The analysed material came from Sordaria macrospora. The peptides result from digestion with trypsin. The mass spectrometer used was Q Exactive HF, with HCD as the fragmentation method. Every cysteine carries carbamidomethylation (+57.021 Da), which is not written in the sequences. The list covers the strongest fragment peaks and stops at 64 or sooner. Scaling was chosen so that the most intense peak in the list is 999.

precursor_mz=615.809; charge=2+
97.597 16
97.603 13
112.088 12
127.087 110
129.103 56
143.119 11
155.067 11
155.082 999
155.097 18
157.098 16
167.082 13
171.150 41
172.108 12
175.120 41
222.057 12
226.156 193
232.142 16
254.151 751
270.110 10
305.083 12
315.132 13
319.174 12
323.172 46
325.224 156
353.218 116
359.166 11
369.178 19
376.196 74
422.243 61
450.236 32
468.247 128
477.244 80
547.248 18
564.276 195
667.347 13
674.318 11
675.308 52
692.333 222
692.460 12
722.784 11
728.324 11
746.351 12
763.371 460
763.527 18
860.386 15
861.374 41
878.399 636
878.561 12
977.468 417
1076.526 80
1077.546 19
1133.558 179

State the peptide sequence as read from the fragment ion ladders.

Charge 2+ and m/z 615.809 put the neutral mass of the precursor at 1229.603 Da.

y series read C-terminus first; origin at water plus a proton (19.018):
y1 175.120: +156.102 = R
y2 232.142: +57.022 = G
y3 319.174: +87.032 = S
y4 376.196: +57.022 = G
y5 477.244: +101.048 = T
y6 564.276: +87.032 = S
y7 692.333: +128.057 = Q
y8 763.371: +71.038 = A
y9 878.399: +115.028 = D
y10 977.468: +99.069 = V
y 1133.558: +156.090 = maybe R, or G + V; order not shown
MH+ minus the last y ion: 97.05 = P

b series (read from the N-terminus; start 1.007, a proton):
b2 155.082: +154.075 = maybe G + P; order not shown
b3 254.151: +99.069 = V
b4 353.218: +99.067 = V
b5 468.247: +115.029 = D
b7 667.347: +199.100 = maybe A + Q; order not shown

Joining the ladders at b 155.082 and y 1133.558: 57.02 = G

The matched peptide reads PGVVDAQSTGSGR and has a calculated mass of 1229.600 Da.

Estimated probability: 99%
Peak labels: 112.088 Imm-R-17; 127.087 a2; 129.103 GV-28 internal; 155.082 b2; 157.098 GV internal; 175.120 y1; 226.156 a3; 232.142 y2; 254.151 b3; 315.132 DAQ internal; 319.174 y3; 325.224 a4; 353.218 b4; 359.166 y4-17; 376.196 y4; 450.236 b5-18; 468.247 b5; 477.244 y5; 547.248 y6-17; 564.276 y6; 667.347 b7; 674.318 y7-18; 675.308 y7-17; 692.333 y7; 746.351 y8-17; 763.371 y8; 860.386 y9-18; 861.374 y9-17; 878.399 y9; 977.468 y10; 1133.558 y12